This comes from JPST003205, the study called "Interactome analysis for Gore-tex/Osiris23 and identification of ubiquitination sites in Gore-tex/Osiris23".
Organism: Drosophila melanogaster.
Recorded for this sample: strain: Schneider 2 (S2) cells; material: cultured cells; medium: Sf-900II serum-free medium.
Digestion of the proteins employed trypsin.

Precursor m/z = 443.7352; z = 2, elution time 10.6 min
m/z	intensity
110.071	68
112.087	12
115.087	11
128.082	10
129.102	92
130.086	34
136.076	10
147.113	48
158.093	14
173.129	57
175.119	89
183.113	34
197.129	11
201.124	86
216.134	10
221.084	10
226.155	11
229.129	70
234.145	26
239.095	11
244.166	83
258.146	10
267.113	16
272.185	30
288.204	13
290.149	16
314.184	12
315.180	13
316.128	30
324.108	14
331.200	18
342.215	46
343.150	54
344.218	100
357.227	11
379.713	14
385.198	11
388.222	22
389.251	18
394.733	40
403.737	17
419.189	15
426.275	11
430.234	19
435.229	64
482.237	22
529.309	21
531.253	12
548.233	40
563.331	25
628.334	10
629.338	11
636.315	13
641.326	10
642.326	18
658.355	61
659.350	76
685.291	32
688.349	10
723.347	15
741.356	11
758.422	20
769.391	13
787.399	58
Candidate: VEEERPK [secure]
Formula: C37H63N11O14
Monoisotopic mass: 885.4556 Da
Share of listed intensity explained: 32%
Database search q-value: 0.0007
Ion assignments:
Imm-R-NH3 112.09
y1-H2O 129.10
y1-NH3 130.09
y1 147.11
a2 201.12
y2-H2O 226.16
y2 244.17
y6-H2O 2+ 385.20
precursor-NH3 2+ 435.23
y4 529.31
y5-NH3 641.33
y5 658.36
y6-H2O 769.39
y6 787.40